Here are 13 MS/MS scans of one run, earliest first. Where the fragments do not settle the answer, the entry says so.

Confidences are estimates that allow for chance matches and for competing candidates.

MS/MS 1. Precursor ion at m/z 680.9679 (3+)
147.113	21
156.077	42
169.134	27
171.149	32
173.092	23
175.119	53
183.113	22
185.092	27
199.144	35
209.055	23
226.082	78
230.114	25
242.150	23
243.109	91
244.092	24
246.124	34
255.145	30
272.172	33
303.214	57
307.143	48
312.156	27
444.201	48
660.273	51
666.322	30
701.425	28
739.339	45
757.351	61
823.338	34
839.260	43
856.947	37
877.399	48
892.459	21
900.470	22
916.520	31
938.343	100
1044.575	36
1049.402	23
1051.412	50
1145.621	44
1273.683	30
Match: C(+39.99)GQEEHDVLLSNEEDRK, 0.35
Fragment matches:
ion	m/z
y1+	147.113
y2+	303.214
y7+	877.399
b7+	839.260
b9+	1051.412

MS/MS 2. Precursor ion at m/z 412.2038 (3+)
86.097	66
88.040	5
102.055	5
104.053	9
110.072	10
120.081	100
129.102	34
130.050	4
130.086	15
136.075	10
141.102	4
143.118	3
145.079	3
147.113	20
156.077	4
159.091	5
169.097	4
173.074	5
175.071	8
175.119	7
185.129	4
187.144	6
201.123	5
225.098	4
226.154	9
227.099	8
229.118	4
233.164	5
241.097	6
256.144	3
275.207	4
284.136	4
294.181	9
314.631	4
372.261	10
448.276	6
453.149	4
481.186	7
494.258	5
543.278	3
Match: M(+15.99)VN(-17.03)HFIAEFK, 0.55
Fragment matches:
ion	m/z
y1+	147.113
y2+	294.181
y4+	494.258
b4+	481.186
b4++	241.097
b5++	314.631
y1-H2O+	129.102
y1-NH3+	130.086
internal-IA	185.129
L/I immonium	86.097
E immonium	102.055
M immonium	104.053
H immonium	110.072
F immonium	120.081

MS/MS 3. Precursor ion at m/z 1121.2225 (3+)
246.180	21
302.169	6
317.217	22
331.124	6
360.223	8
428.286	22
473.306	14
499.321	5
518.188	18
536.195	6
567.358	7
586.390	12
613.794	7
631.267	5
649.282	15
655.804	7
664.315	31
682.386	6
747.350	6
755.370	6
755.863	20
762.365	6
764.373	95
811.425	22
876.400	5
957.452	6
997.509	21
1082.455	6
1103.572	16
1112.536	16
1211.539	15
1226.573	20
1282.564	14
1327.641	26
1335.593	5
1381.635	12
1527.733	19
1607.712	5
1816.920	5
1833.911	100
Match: not identified

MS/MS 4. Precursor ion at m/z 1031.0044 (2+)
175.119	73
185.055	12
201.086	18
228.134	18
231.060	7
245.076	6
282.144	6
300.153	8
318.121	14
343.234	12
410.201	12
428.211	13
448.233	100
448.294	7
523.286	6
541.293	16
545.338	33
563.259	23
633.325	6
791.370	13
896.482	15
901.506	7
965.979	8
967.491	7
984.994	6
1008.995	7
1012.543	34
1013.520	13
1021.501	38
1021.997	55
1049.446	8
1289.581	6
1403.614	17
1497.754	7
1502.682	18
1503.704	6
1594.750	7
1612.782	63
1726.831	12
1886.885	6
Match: EAVQLVNTREEVEDLC(+57.02)R via the M+1 peak, 0.90
Mods: carbamidomethylation on C16 | Elemental formula: C84H142N26O32S | Source protein: Delta-1-pyrroline-5-carboxylate synthase (ALDH18A1, P54886) | Order not fixed by the main ion series: V6-R9, V12-E13, L15-C16
Fragment matches:
ion	m/z
y1+	175.119
y3+	448.233
y4+	563.259
y6+	791.370
y8+	1049.446
y16++	965.979
b2+	201.086
b3+	300.153
b4+	428.211
b5+	541.293
b13+	1497.754
b14+	1612.782
y2-NH3+	318.121
y10-NH3+	1289.581
y11-NH3+	1403.614
y12-NH3+	1502.682
b3-H2O+	282.144
b4-H2O+	410.201
b5-H2O+	523.286
b14-H2O+	1594.750
prec-H2O++	1021.501
prec-NH3++	1021.997
internal-VQ	228.134
internal-ED	245.076

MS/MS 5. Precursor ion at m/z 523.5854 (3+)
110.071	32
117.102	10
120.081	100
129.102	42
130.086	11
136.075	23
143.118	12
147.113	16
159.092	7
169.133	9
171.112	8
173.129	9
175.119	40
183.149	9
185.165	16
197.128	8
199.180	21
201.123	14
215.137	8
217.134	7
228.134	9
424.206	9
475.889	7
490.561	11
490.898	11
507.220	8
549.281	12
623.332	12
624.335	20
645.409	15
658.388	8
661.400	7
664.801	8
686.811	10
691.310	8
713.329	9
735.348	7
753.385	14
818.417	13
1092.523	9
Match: M(+15.99)AVSAGSARTSPSSDK via the M+1 peak, 0.70
Fragment matches:
ion	m/z
y1+	147.113
y11+	1092.523
b8+	691.310
b9++	424.206
y1-H2O+	129.102
y1-NH3+	130.086

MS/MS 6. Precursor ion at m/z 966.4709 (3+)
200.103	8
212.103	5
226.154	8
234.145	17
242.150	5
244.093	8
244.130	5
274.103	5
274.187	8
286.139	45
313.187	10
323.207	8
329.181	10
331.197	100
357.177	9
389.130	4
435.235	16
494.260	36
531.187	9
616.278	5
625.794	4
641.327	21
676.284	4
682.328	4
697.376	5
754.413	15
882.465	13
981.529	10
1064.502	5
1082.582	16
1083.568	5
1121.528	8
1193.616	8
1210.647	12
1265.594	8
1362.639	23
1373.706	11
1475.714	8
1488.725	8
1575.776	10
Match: FHM(+15.99)DLFRMRC(+57.02)YLASLQGGELPNPK via the M+1 peak, 0.40; else FHMDLFRM(+15.99)RC(+57.02)YLASLQGGELPNPK via the M+1 peak, 0.10
Fragment matches, assuming the first:
ion	m/z
y7+	754.413
y12+	1210.647
b4++	274.103
y2-H2O+	226.154
y12-NH3+	1193.616

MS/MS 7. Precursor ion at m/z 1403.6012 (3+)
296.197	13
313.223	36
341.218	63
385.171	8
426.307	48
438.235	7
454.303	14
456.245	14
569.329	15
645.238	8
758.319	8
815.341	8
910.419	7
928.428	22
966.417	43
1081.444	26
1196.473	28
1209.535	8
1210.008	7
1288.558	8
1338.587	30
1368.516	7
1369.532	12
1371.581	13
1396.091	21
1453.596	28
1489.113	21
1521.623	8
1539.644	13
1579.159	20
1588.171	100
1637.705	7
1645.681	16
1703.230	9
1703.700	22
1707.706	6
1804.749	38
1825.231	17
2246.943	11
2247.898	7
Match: DGEGQEQGKEDGEGEEQGNRDGETEEQQQADGVGTEQEK via the M+2 peak, 0.50
Fragment matches:
ion	m/z
y25++	1396.091
y27++	1489.113
y31++	1703.700

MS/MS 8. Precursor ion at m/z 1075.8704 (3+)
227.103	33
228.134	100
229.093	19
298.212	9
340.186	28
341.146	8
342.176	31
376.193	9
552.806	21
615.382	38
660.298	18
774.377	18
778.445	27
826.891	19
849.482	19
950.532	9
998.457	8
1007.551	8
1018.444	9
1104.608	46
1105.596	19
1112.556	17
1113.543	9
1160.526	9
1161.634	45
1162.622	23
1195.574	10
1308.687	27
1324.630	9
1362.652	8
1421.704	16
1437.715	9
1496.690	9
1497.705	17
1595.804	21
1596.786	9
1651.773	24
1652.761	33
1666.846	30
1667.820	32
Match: INYTYMLTRC(+57.02)IQAC(+57.02)KTNPEYIYAPLK via the M+1 peak, 0.60
Fragment matches:
ion	m/z
y11+	1308.687
y13+	1596.786
y14+	1667.820
b2+	228.134

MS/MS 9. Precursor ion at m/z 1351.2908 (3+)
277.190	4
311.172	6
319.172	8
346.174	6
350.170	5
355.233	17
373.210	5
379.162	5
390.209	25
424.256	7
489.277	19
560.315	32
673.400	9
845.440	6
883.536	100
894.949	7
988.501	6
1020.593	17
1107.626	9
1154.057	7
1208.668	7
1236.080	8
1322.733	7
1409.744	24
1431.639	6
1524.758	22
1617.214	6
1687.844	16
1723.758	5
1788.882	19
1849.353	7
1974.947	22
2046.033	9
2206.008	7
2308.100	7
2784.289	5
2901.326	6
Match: LLQSYVDADADENFYTC(+57.02)AWTYDSNTSHPLLAVAGSR via the M+1 peak, 0.95
Mods: carbamidomethylation on C17 | Elemental formula: C178H260N46O61S | Source protein: Polycomb protein EED (EED, O75530) | Order not fixed by the main ion series: L1-Q3, S4-Y5, V6-Y15, P28-L29, G34-R36
Fragment matches:
ion	m/z
y3+	319.172
y4+	390.209
y5+	489.277
y6+	560.315
y7+	673.400
y9+	883.536
y10+	1020.593
y11+	1107.626
y12+	1208.668
y13+	1322.733
y14+	1409.744
y15+	1524.758
y16+	1687.844
y17+	1788.882
y17++	894.949
y18+	1974.947
y19+	2046.033
y20+	2206.008
y21++	1154.057
y31++	1723.758
b3+	355.233
b4-H2O+	424.256
internal-SYV	350.170
internal-QSY	379.162

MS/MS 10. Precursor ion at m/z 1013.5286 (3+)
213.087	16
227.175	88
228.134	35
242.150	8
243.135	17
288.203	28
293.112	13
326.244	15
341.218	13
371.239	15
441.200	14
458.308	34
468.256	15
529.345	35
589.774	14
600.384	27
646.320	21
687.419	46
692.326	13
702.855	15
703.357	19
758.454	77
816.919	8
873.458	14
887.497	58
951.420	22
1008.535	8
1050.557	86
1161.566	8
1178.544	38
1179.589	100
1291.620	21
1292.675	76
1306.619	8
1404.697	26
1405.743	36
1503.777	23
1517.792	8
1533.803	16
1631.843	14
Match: no reliable match

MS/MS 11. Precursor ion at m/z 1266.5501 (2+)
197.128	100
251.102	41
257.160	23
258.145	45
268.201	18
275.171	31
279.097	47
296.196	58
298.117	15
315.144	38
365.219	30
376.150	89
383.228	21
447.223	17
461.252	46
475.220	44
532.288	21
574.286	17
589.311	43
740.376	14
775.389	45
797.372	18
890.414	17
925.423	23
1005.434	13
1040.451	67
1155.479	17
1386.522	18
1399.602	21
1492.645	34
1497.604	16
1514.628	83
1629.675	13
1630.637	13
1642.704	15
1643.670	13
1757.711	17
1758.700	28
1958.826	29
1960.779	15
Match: DYPVVSIEDPFDQDDWGAWQK, carrying a sodium ion in place of a proton (+21.982 Da) at an undetermined site, 0.90
Source protein: Alpha-enolase (ENO1, P06733)
Fragment matches:
ion	m/z
y2+	275.171
y3+	461.252
y4+	532.288
y5+	589.311
y6+	775.389
y7+	890.414
y8+	1005.434
y12+	1492.645
y14+	1758.700
y16+	1958.826
b2+	279.097
b3+	376.150
b4+	475.220
b5+	574.286
b8+	925.423
b9+	1040.451
b12+	1399.602
b15+	1757.711
y2-H2O+	257.160
y2-NH3+	258.145
a2+	251.102
a4+	447.223
internal-PV	197.128
internal-PVV	296.196
internal-WQ	315.144
internal-PVVS	383.228

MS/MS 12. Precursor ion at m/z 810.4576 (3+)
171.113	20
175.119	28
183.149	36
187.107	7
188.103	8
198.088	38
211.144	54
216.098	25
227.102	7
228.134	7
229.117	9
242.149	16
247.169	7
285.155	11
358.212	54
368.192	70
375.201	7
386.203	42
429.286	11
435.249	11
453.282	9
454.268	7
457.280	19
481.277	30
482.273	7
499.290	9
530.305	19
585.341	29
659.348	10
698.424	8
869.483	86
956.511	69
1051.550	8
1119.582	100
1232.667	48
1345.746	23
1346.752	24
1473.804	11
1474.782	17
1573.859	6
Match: GLNTIPLFVQLLYSPIENIQR via the M+1 peak, 0.80; else GLNTIPLFVQ(+0.98)LLYSPIENIQR, 0.10
Source protein: Catenin beta-1 (CTNNB1, P35222)
Fragment matches, assuming the first:
ion	m/z
y1+	175.119
y4+	530.305
y5+	659.348
y7+	869.483
y7++	435.249
y8+	956.511
y9+	1119.582
y10+	1232.667
y11+	1345.746
y12+	1473.804
b2+	171.113
b3+	285.155
b4+	386.203
b5+	499.290
b4-H2O+	368.192
b5-H2O+	481.277
internal-IP-CO	183.149
internal-NT-CO	188.103
internal-NT-H2O	198.088
internal-IP	211.144
internal-NT	216.098
internal-LN	228.134
internal-QL	242.149
internal-PLF	358.212
internal-FVQ	375.201
internal-PLFV	457.280
internal-PLFVQ	585.341
internal-PLFVQL	698.424
y11+ isotope	1346.752

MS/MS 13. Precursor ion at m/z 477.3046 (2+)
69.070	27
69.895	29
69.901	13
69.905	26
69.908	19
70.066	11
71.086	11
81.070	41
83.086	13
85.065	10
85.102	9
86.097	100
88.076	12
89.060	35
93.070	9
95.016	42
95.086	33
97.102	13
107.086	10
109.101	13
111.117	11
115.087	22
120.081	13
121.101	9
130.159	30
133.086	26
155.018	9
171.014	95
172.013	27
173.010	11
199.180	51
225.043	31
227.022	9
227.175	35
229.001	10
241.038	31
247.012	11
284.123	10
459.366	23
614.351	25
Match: unknown

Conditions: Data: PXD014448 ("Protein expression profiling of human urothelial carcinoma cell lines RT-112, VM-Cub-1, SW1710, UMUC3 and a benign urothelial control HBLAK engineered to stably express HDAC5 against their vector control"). Taxon: Homo sapiens. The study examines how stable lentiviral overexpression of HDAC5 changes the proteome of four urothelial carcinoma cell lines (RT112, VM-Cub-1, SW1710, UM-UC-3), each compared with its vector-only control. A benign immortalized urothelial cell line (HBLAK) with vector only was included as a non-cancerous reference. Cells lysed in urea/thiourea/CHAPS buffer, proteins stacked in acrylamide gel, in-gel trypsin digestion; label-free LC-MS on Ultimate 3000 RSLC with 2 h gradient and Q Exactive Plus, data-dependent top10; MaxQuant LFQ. The peptides result from digestion with trypsin. Dissociation method: HCD.